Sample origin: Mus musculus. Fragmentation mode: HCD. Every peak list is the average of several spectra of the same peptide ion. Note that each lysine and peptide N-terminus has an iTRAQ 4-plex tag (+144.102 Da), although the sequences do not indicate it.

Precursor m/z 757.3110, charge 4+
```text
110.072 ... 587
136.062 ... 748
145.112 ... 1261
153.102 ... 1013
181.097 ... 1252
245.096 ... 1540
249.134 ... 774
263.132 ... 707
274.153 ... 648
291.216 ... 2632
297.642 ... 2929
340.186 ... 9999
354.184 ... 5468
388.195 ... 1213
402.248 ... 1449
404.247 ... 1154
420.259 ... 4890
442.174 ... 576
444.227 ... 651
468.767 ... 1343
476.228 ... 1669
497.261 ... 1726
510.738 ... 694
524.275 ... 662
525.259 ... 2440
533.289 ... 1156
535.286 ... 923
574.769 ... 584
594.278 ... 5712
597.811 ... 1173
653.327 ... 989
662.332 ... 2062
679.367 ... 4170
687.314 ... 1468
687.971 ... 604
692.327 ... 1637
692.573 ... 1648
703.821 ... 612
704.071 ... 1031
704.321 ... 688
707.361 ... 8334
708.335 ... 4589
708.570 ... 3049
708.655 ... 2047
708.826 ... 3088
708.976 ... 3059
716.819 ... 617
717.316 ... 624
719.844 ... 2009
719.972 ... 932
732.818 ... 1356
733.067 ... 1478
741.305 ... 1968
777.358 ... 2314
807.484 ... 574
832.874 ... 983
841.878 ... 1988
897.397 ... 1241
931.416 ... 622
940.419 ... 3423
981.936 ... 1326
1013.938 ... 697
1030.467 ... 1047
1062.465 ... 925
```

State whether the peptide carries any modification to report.
Yes. To be listed: phosphorylation on S5, oxidation on M8 and phosphorylation on S9.

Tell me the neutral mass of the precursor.
A neutral mass of 3025.215 Da follows from (m/z − 1.00728) × 4.

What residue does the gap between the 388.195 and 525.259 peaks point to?
The residue mass of histidine (H) is 137.059, which matches the gap of 137.064.

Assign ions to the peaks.
291.216 y1 +K, 420.259 y2 +E, 535.286 y3 +D, 807.484 y4 +K, 404.247 y4(2+), 468.767 y5(2+) +E, 533.289 y6(2+) +E, 597.811 y7(2+) +E, 662.332 y8(2+) +E, 719.844 y9(2+) +D, 777.358 y10(2+) +D, 841.878 y11(2+) +E, 741.305 y15(3+), 274.153 b1 +E, 388.195 b3 +GG, 525.259 b4 +H, 263.132 b4(2+), 402.248 y2-18, 653.327 y8-18(2+), 832.874 y11-18(2+), 897.397 y12-17(2+), 940.419 y13-98(2+), 1013.938 y14-98(2+), 1062.465 y15-98(2+), 594.278 b5-98, 297.642 b5-98(2+), 707.361 b6-98, 354.184 b6-98(2+), 476.228 b8-98(2+), 497.261 a4, 732.818 prec-98(4+), 245.096 int(PM(+15.99)), 110.072 immonium H, 145.112 tag ion, 733.067 prec-98(4+) M+1

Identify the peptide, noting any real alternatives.
EGGHS(+79.97)LPM(+15.99)S(+79.97)QEDDEEEEKDEK, secure, 99%